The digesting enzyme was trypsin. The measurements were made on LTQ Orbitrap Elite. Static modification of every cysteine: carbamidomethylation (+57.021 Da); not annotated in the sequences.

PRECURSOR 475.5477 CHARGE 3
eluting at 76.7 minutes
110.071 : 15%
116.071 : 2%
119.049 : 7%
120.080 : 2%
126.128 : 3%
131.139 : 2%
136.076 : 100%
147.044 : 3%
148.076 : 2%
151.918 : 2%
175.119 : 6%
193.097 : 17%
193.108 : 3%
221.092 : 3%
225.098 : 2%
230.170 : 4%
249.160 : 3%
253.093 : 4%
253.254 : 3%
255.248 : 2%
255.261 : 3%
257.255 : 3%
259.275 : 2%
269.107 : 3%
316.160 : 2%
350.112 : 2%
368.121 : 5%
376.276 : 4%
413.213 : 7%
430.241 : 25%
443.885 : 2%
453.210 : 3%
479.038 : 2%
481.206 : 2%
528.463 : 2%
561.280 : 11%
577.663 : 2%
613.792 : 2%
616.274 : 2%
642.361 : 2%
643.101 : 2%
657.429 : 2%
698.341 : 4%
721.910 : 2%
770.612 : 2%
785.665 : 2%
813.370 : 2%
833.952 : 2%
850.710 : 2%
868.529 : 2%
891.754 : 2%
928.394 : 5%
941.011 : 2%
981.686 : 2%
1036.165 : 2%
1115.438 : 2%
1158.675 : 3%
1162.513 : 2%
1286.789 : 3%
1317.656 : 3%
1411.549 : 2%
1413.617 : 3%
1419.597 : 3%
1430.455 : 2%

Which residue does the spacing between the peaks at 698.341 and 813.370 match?
With a residue mass of 115.027, aspartate (D) matches the gap of 115.029.

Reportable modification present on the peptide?
No, none.

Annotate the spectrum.
imm(H) = 110.07 | imm(Y) = 136.08 | y1 = 175.12 | a2 = 193.10 | b2 = 221.09 | int(DH-CO) = 225.10 | int(DH) = 253.09 | int(HM) = 269.11 | y3-NH3 = 316.16 | int(DDH) = 368.12 | y4-NH3 = 413.21 | y4 = 430.24 | int(LDDH) = 481.21 | y5 = 561.28 | y6 = 698.34 | y7 = 813.37 | y8 = 928.39

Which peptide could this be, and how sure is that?
YGYLDDHMPGTR
Posterior probability: 99%
Alternative assignments: nothing close

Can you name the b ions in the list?
b2.

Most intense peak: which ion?
Peak m/z 136.076 -> imm(Y): the immonium ion of tyrosine.